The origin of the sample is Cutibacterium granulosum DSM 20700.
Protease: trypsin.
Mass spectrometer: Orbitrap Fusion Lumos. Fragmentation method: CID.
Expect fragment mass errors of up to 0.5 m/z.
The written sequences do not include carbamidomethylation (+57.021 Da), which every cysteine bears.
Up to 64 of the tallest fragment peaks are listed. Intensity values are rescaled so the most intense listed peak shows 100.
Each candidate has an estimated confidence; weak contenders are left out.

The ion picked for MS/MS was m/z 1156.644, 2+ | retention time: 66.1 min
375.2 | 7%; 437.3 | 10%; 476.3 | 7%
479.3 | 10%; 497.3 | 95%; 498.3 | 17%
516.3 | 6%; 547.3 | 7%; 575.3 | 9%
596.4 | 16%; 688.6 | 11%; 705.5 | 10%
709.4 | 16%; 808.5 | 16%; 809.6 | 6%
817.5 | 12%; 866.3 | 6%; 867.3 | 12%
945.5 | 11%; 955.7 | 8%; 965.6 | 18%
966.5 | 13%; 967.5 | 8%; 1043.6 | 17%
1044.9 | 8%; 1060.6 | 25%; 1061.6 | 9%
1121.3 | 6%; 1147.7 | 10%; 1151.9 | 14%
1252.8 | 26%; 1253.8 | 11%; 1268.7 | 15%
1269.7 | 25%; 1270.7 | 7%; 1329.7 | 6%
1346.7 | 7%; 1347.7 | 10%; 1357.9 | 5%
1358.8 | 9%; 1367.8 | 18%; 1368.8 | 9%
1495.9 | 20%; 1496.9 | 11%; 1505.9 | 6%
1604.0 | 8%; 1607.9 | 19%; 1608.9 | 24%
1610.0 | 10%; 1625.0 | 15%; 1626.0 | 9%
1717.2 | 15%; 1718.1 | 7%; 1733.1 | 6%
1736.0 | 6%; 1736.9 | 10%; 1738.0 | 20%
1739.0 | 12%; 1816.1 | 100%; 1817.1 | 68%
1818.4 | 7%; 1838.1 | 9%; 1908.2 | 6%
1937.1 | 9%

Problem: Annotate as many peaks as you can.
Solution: 1816.1 -> b17, 497.3 -> y5, 1817.1 -> b17 13C, 1252.8 -> y12, 1060.6 -> b10, 1495.9 -> y14, 1738.0 -> y16, 1607.9 -> y15-NH3, 1367.8 -> y13, 1043.6 -> b10-NH3, 498.3 -> y5 13C, 596.4 -> y6, 709.4 -> y7, 808.5 -> y8, 1625.0 -> y15, 1151.9 -> y11, 1739.0 -> y16 13C, 817.5 -> b8, 1253.8 -> y12 13C, 1496.9 -> y14 13C, 688.6 -> b7, 945.5 -> b9, 479.3 -> y5-H2O, 1147.7 -> precursor-H2O++, 1061.6 -> b10 13C, 1368.8 -> y13 13C, 575.3 -> b6, 1626.0 -> y15 13C, 1604.0 -> b15, 955.7 -> y9, 476.3 -> b5, 547.3 -> a6, 809.6 -> y8 13C, 1908.2 -> y18, 1329.7 -> a13, 1357.9 -> b13

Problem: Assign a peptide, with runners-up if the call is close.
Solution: HGPIAVIEQDTPVFVIVPPAGR (prob. 0.99)

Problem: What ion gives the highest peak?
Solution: Peak m/z 1816.1 -> b17: the first 17 residues (HGPIAVIEQDTPVFVIV), charge 1+.

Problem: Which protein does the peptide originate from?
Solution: Glutamine--fructose-6-phosphate aminotransferase [isomerizing] (glmS, A0A9X5R205), residues 508 to 529 (other genes whose proteins hold it: 1).

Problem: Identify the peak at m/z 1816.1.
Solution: The m/z 1816.1 peak is b17, meaning the first 17 residues (HGPIAVIEQDTPVFVIV), charge 1+.

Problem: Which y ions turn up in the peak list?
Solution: y5, y6, y7, y8, y9, y11, y12, y13, y14, y15, y16 and y18.